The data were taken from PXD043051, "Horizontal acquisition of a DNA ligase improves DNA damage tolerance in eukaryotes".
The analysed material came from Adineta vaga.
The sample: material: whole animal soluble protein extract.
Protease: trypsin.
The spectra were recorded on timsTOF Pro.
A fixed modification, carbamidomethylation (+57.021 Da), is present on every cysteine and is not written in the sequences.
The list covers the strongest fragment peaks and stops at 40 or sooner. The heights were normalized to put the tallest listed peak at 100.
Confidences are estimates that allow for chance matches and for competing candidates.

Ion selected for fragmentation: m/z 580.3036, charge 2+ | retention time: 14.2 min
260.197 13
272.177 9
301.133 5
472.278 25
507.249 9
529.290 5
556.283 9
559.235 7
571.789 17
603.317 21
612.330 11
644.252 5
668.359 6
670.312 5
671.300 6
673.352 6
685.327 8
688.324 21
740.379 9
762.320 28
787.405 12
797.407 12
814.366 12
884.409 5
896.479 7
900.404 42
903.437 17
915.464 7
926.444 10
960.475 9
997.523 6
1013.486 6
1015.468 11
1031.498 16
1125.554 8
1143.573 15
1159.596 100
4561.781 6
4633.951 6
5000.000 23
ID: KQYHMPDLK, 99%
Theoretical neutral mass: 1158.5856 Da | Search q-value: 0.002 | Observed mass: 1158.593 Da | Residues the ladder does not order: P6-D7
Matched peaks:
| m/z | ion |
|---|---|
| 260.20 | y2+ |
| 472.28 | y4+ |
| 507.25 | b8++ |
| 571.79 | prec-NH3++ |
| 603.32 | y5+ |
| 670.31 | b5-H2O+ |
| 671.30 | b5-NH3+ |
| 688.32 | b5+ |
| 740.38 | y6+ |
| 900.40 | b7+ |
| 903.44 | y7+ |
| 1013.49 | b8+ |
| 1031.50 | y8+ |
| 1159.60 | prec+ |